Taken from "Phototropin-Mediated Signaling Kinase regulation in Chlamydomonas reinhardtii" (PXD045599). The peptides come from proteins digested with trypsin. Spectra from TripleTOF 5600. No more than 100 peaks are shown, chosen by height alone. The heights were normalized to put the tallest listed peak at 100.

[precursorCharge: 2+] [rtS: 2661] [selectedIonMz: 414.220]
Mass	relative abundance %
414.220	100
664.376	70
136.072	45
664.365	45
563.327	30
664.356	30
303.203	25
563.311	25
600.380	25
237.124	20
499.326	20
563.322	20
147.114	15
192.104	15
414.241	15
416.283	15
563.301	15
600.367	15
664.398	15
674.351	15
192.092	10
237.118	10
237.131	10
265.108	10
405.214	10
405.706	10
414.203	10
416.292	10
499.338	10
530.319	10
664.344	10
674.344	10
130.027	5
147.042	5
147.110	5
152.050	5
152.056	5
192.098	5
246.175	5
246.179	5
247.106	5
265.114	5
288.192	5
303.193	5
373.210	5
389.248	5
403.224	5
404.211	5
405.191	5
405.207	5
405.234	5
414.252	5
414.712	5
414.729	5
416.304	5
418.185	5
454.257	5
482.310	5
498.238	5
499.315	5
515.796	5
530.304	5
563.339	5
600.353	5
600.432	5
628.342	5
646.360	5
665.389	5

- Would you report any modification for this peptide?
  Reportable modification: yes; oxidation on M3.

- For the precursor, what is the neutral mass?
  Mass (neutral) 826.425 Da, computed as (m/z − 1.00728) × 2.

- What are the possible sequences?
  - YTM(+15.99)LGVK, probability 99%

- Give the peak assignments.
    136.072 imm(Y)
  147.114 y1
  237.124 a2
  246.179 y2
  247.106 b2-H2O
  265.114 b2
  303.203 y3
  405.214 precursor-H2O 2+
  405.706 precursor-NH3 2+
  414.220 precursor 2+
  416.283 y4
  563.322 y5
  600.367 y6-CH4SO
  646.360 y6-H2O
  664.365 y6